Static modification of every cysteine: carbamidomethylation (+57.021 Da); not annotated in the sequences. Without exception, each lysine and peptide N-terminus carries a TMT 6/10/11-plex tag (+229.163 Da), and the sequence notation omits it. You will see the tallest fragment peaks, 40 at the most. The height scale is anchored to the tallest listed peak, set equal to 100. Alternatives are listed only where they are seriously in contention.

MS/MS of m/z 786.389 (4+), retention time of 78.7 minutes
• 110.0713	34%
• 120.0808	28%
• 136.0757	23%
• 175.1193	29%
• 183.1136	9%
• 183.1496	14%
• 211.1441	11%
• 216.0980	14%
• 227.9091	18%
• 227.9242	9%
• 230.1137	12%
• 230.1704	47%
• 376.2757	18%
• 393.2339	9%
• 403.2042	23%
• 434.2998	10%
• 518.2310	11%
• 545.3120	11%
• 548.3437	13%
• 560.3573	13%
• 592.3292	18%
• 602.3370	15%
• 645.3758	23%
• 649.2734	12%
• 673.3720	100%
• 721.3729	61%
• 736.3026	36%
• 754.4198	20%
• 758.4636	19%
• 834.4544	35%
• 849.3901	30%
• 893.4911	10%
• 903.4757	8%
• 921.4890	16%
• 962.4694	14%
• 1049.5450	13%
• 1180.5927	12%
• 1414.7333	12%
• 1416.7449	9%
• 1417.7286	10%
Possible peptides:
1) YQAELSQMQTQISETNVILSMDNNR (0.99)
Modified residues: only the fixed ones
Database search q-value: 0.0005
Source protein: Keratin, type II cytoskeletal 1 (KRT1, P04264)
Taxon: Homo sapiens
Cleavage: one end was not made by the enzyme
Order not shown by the fragments: Q2-A3, Q9-V17
Ions assigned:
136.0757: imm. Y
175.1193: y1
216.0980: int(SQ)
230.1137: int(QT)
230.1704: tag ion
393.2339: b1
403.2042: y3
518.2310: y4
592.3292: b3
649.2734: y5
721.3729: b4
736.3026: y6
834.4544: b5
849.3901: y7
893.4911: a6
903.4757: b6-H2O
921.4890: b6
962.4694: y8
1049.5450: b7
1180.5927: b8

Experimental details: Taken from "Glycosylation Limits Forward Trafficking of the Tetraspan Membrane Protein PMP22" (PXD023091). The biological material was derived from Homo sapiens. Protease for the digest: trypsin. Peptides were fragmented with HCD.